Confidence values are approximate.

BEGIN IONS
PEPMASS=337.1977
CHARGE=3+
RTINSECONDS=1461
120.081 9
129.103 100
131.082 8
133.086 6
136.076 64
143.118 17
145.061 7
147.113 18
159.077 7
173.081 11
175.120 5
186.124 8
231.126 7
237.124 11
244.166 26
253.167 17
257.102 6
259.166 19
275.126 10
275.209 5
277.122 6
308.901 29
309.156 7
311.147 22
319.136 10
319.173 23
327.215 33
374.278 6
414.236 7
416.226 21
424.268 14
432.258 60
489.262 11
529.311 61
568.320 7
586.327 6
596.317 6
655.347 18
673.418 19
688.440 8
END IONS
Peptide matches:
- GLRPPASSPK (99%)
Bonds covered: 4 of 9; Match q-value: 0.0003; Protein match: Sex comb on midleg-like protein 4 (SCML4, Q8N228); Position in protein: 304-313; Protein's organism: Homo sapiens; Stretches of unproven order: G1-R3, P5-S8
Assignments:
147.113: y1
244.166: y2
586.327: y6
327.215: b3
424.268: b4
129.103: y1-H2O
143.118: a2

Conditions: The biological material was derived from Homo sapiens. Was there a digestion step? No, the peptides were measured without protease treatment. Analysis was carried out on orbitrap.